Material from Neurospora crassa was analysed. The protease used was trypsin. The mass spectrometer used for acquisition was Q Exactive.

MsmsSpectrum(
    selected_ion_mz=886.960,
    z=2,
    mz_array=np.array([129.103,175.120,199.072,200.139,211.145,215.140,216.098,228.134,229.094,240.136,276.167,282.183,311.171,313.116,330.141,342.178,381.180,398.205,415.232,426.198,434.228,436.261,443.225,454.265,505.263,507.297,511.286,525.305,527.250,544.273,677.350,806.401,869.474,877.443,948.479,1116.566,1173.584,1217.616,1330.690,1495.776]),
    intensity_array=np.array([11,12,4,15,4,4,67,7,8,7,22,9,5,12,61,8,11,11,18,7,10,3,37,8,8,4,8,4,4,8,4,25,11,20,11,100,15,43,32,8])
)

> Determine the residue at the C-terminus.
R, that is, arginine.

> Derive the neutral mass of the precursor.
Neutral mass = 2 × (m/z − 1.00728) = 1771.905 Da.

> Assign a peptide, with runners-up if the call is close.
TNNIITPAAAPVSSSSSR - firm, 99%

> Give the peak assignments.
m/z 1116.566: y12
m/z 216.098: b2
m/z 330.141: b3
m/z 1217.616: y13
m/z 443.225: b4
m/z 1330.690: y14
m/z 806.401: y8
m/z 877.443: y9
m/z 415.232: a4
m/z 200.139: NI-CO internal
m/z 313.116: b3-NH3
m/z 175.120: y1
m/z 948.479: y10
m/z 342.178: NNI internal
m/z 229.094: NN internal
m/z 240.136: PAA internal
m/z 426.198: b4-NH3
m/z 228.134: NI internal
m/z 311.171: PAAA internal
m/z 215.140: IT internal
m/z 507.297: PAAAPV internal
m/z 199.072: b2-NH3

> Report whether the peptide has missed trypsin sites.
It has none.

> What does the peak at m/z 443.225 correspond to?
m/z: 443.225 | Ion: b4 | Description: the first 4 residues (TNNI), charge 1+

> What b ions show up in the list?
b2, b3 and b4.